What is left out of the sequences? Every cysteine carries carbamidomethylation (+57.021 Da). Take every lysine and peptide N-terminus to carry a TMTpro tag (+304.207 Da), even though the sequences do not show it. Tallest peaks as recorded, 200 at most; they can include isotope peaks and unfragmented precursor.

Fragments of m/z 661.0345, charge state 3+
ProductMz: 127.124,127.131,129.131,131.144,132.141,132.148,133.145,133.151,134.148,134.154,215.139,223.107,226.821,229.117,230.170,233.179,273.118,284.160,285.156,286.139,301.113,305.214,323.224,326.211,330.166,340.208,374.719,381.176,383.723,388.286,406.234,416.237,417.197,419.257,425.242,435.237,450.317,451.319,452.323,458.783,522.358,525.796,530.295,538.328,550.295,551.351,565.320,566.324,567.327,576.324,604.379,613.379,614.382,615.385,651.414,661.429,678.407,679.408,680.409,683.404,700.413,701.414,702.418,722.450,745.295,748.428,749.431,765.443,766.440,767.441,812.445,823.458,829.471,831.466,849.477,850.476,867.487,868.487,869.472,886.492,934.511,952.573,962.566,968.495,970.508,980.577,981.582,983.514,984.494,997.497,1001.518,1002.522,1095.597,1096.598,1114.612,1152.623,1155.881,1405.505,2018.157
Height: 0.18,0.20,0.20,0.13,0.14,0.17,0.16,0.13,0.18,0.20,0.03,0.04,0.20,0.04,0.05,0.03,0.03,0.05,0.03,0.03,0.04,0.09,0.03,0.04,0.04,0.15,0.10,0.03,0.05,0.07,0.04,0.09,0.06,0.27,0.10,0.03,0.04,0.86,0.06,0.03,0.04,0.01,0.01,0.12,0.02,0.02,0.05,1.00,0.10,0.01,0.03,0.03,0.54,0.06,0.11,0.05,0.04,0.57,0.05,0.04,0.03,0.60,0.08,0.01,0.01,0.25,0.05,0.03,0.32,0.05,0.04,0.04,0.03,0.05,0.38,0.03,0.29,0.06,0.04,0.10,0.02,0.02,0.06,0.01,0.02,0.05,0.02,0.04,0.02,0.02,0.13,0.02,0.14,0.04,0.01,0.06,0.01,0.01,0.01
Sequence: NFISTLDGQSYK
Assignment confidence: very strong, 99%
Modified residues: only the fixed ones | Precursor error: +0.2 ppm | Explained intensity: 84% | Organism: Bdellovibrio bacteriovorus
What each peak is:
y1 451.319
y2 614.382
y3 701.414
y4 829.471
y5 886.492
y6 1001.518
y7 1114.612
b1 419.257
b2 566.324
b3 679.408
b4 766.440
b5 867.487
b6 980.577
b7 1095.597
b8 1152.623
y3-H2O 683.404
y4-NH3 812.445
y4-H2O^2+ 406.234
y5-NH3 869.472
y5-NH3^2+ 435.237
y6-H2O 983.514
y6-NH3 984.494
b4-H2O 748.428
b5-H2O 849.477
b6-H2O 962.566
a2 538.328
a3 651.414
a6 952.573
int TL 215.139
int LD 229.117
int GQS 273.118
int LDG 286.139
int DGQ 301.113
int TLD 330.166
int STLD 417.197
tag ion 305.214
reporter ion 127.124
reporter ion 127.131
reporter ion 129.131
reporter ion 131.144
reporter ion 132.141
reporter ion 132.148
reporter ion 133.145
reporter ion 133.151
reporter ion 134.148
reporter ion 134.154
y1 M+1 452.323
b2 M+1 567.327
y2 M+1 615.385
b3 M+1 680.409
y3 M+1 702.418
b4-H2O M+1 749.431
b4 M+1 767.441
b5-H2O M+1 850.476
b5 M+1 868.487
b6 M+1 981.582
y6 M+1 1002.522
b7 M+1 1096.598

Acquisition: This one is from Bdellovibrio bacteriovorus HD100. The sample: strain: HD100 and K-12 MG1655; material: cell pellet; genotype: wild type; medium: Ca/HEPES buffer. Protease for the digest: trypsin. Measured on Orbitrap Fusion Lumos.